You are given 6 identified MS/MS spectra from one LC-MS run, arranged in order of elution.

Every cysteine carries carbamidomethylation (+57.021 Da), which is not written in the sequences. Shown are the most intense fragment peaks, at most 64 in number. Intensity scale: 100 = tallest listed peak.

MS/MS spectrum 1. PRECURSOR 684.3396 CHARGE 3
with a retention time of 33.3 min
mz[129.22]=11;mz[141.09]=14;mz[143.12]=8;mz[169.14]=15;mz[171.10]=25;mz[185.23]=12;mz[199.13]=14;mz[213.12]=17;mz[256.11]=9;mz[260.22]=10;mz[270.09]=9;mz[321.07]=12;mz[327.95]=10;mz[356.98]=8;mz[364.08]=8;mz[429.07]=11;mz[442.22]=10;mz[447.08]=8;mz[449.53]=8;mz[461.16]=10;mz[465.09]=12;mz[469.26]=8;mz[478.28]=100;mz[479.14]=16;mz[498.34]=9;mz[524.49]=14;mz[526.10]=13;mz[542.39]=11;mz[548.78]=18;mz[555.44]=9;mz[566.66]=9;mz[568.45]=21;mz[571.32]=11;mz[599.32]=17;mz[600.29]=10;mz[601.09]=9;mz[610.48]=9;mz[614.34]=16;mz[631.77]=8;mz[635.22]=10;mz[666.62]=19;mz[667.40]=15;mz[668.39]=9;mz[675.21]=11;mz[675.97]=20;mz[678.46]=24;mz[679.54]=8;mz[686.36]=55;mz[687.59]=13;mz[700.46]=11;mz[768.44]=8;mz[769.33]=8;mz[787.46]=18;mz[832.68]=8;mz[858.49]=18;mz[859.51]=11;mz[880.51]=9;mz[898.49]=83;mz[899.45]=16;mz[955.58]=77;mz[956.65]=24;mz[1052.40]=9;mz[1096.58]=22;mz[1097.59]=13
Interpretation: RGEVEDPDPTPASTGPGQIK
Reliability: confident, 99%
Runners-up: none
Theoretical neutral mass: 2049.9967 Da | Precursor error: +0.1 ppm | Neutral mass: 2049.997 Da
Fragment assignments: a1 or y1-H2O = 129.22 | y2 = 260.22 | b4 = 442.22 | b8^2 = 449.53 | y10^2 = 478.28 | b9^2 = 498.34 | y5 = 542.39 | b10^2 = 548.78 | b5 = 571.32 | y6 = 599.32 | y13^2 = 635.22 | p-H2O^3 = 678.46 | b6 = 686.36 | y7 = 700.46 | y8 = 787.46 | b17^2 = 832.68 | y9 = 858.49 | y9 iso1 = 859.51 | b8 = 898.49 | b8 iso1 = 899.45 | y10 = 955.58 | y10 iso1 = 956.65 | b10 = 1096.58 | b10 iso1 = 1097.59

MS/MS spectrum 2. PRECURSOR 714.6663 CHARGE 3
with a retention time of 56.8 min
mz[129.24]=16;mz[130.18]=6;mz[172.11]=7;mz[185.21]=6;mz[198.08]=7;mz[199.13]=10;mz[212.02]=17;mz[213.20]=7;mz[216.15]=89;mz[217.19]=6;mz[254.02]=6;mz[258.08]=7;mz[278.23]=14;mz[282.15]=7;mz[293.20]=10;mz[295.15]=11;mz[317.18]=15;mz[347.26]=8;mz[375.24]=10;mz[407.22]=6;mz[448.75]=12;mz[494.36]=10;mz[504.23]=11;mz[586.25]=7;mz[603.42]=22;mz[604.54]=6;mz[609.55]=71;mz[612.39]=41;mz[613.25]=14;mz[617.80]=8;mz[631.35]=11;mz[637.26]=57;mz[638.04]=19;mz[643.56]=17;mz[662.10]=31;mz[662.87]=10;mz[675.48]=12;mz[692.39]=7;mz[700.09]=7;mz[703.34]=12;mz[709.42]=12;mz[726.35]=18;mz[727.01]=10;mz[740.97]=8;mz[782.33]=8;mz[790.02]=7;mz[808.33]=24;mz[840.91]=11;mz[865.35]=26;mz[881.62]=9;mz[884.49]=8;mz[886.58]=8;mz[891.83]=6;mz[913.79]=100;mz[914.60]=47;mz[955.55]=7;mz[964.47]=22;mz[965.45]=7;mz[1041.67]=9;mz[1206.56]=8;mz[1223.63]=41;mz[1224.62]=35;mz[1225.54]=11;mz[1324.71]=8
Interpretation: TNTPNYEVPTEMRDFAEK
Reliability: confident, 99%
Runners-up: none
Theoretical neutral mass: 2140.9735 Da | Precursor error: +1.6 ppm | Neutral mass: 2140.977 Da
Fragment assignments: y1-H2O = 129.24 | b2-H2O = 198.08 | b2-NH3 = 199.13 | b2 = 216.15 | y2-H2O = 258.08 | b3 = 317.18 | y3 = 347.26 | y7^2 = 448.75 | y4 = 494.36 | y10-H2O^2 or y15-H2O^3 = 603.42 | y5 or y15^3 = 609.55 | y10^2 = 612.39 | y11^2 = 662.10 | y12^2 = 726.35 | y13^2 = 808.33 | y14^2 = 865.35 | y15^2 = 913.79 | y10-NH3 = 1206.56 | y10 = 1223.63 | y10 iso1 = 1224.62

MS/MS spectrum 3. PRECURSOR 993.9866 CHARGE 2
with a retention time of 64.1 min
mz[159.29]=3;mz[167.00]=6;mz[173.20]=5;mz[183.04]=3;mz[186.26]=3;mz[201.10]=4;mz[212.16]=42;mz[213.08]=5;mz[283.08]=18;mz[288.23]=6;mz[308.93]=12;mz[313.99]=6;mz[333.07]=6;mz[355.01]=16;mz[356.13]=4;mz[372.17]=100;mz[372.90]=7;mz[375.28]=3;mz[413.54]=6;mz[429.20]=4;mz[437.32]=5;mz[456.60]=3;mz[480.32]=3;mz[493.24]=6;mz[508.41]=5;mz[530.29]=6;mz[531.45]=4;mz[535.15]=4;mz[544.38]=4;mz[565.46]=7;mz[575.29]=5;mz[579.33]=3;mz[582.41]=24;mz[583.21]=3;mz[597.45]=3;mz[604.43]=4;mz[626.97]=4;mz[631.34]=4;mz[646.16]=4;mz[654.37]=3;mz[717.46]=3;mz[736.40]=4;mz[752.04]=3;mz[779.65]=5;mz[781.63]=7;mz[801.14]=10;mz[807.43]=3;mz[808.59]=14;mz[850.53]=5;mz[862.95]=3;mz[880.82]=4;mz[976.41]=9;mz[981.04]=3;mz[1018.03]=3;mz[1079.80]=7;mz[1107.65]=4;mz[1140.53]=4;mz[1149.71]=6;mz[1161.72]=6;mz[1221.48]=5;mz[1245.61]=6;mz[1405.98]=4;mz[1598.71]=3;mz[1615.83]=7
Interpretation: TPEPGTAPEPTTPEPLPNAA
Reliability: fairly confident, 90%
Runners-up: none
Theoretical neutral mass: 1985.9582 Da | Precursor error: +0.2 ppm | Protein: Acetyl-coenzyme A carboxylase carboxyl transferase subunit beta (accD, A9VWE8) | Neutral mass: 1985.959 Da
Fragment assignments: y4-NH3 = 355.01 | y4-NH3 iso1 = 356.13 | y4 = 372.17 | y6 = 582.41 | b7 = 654.37 | y8 = 808.59 | y11 = 1107.65 | b12-H2O = 1161.72 | b16 = 1615.83

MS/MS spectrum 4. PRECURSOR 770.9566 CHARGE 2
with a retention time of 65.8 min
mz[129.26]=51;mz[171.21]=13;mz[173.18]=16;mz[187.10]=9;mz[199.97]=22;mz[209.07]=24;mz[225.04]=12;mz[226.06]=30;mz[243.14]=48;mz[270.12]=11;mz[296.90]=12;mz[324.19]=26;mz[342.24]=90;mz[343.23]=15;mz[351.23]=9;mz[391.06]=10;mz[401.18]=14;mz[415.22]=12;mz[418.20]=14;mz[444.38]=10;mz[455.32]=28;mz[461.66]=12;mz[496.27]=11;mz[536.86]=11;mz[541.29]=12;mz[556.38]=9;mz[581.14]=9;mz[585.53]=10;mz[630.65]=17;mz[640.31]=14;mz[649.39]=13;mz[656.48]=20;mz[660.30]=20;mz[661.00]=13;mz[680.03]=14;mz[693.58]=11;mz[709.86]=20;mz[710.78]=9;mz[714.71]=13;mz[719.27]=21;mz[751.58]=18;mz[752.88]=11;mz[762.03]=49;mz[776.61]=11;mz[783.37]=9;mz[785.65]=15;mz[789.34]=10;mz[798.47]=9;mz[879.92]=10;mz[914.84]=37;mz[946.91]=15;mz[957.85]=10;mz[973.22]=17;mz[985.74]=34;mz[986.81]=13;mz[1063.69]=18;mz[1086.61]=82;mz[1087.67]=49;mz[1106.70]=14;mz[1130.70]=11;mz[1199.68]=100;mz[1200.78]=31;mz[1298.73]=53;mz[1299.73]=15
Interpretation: NKVITAEEAIALIR
Reliability: confident, 99%
Runners-up: none
Theoretical neutral mass: 1539.8984 Da | Precursor error: +0.1 ppm | Neutral mass: 1539.899 Da
Fragment assignments: b2-NH3 = 226.06 | b2 = 243.14 | y2-H2O = 270.12 | b3-H2O = 324.19 | b3 = 342.24 | y3 = 401.18 | b4 = 455.32 | b5 = 556.38 | y5 = 585.53 | y6 = 656.48 | p-H2O^2 = 762.03 | y7 = 785.65 | y9 = 985.74 | y9 iso1 = 986.81 | y10 = 1086.61 | y10 iso1 = 1087.67 | y11 = 1199.68 | y11 iso1 = 1200.78 | y12 = 1298.73 | y12 iso1 = 1299.73

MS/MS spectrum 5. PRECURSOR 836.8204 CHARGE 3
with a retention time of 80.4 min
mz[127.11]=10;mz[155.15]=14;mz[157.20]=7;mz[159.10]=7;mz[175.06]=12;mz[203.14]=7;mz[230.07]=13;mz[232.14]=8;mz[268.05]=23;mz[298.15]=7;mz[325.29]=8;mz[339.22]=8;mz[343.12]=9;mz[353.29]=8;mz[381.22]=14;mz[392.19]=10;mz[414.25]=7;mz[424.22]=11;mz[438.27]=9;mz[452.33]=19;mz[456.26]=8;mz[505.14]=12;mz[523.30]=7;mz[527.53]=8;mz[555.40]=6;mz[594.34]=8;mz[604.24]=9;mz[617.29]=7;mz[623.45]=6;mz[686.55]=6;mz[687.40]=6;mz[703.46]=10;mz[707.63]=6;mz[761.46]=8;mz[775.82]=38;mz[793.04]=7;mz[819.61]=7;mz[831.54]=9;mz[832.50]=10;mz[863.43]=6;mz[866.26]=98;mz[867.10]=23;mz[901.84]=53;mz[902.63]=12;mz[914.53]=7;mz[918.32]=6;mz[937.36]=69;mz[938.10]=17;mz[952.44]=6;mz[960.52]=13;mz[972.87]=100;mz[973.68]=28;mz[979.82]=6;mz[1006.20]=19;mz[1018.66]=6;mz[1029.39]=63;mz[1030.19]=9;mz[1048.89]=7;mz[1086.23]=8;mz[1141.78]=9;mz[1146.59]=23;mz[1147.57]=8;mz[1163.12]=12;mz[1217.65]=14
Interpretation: ALPGLIAAAPQAGAPRPEAALGLGLGR
Reliability: fairly confident, 90%
Runners-up: none
Theoretical neutral mass: 2507.4336 Da | Precursor error: +2.3 ppm | Neutral mass: 2507.439 Da
Fragment assignments: y1 = 175.06 | y2 = 232.14 | b4 = 339.22 | y7^2 = 343.12 | y9^2 = 414.25 | a5 = 424.22 | b5 = 452.33 | y11^2 = 527.53 | y6-NH3 = 555.40 | y22^3 = 686.55 | b8 = 707.63 | y25^3 = 775.82 | b18-H2O^2 = 832.50 | y18^2 = 866.26 | y19^2 = 901.84 | y20^2 = 937.36 | b21-NH3^2 or b21-H2O^2 = 960.52 | y21^2 = 972.87 | y22^2 = 1029.39 | y25^2 = 1163.12

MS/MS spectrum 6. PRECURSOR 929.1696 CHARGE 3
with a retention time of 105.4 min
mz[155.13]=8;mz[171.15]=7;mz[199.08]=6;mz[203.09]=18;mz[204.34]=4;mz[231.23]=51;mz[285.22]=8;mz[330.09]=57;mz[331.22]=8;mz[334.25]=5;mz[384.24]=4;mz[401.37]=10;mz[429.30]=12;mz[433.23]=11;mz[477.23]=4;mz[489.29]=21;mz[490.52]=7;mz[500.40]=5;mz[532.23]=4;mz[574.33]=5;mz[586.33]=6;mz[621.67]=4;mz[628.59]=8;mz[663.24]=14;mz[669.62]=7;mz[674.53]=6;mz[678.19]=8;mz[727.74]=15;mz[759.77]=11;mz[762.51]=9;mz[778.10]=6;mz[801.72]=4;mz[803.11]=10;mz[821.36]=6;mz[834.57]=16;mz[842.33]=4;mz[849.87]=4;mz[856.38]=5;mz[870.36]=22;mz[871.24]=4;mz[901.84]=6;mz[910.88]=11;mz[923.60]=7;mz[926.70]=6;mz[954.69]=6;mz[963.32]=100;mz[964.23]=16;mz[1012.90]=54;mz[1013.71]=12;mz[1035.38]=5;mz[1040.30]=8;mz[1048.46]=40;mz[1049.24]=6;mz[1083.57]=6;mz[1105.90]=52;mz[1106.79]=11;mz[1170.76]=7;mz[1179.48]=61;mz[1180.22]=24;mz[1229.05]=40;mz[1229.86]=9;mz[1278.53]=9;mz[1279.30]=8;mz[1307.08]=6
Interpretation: VMVVFDAVADALTVVTPVRPTDGVSAR
Reliability: confident, 99%
Runners-up: none
Theoretical neutral mass: 2784.4844 Da | Precursor error: +0.9 ppm | Protein: Anthranilate synthase component 1 (trpE, A0AAX3WET3) | Neutral mass: 2784.487 Da
Fragment assignments: a2 = 203.09 | b2 = 231.23 | b3 = 330.09 | a4 = 401.37 | b4 = 429.30 | y5 = 489.29 | y6-H2O = 586.33 | y12^2 = 628.59 | y13^2 = 678.19 | y14^2 = 727.74 | b7 = 762.51 | y15^2 = 778.10 | y16^2 = 834.57 | y17^2 = 870.36 | y19^2 = 963.32 | y20^2 = 1012.90 | y21^2 = 1048.46 | y22^2 = 1105.90 | y23^2 = 1179.48 | y24^2 = 1229.05 | y25^2 = 1278.53

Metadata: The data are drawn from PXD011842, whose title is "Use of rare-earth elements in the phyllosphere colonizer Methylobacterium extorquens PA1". Organism: Methylorubrum extorquens PA1. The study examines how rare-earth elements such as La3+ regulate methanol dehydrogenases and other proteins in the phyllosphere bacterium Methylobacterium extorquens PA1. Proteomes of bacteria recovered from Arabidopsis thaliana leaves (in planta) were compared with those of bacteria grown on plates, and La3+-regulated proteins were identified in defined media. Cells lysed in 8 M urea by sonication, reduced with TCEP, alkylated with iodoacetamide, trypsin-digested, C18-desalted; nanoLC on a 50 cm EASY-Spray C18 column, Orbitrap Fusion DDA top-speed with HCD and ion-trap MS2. The digesting enzyme was trypsin. How were the spectra acquired? On Orbitrap Fusion, using HCD. The fragment scans are low resolution (about ±0.5 m/z).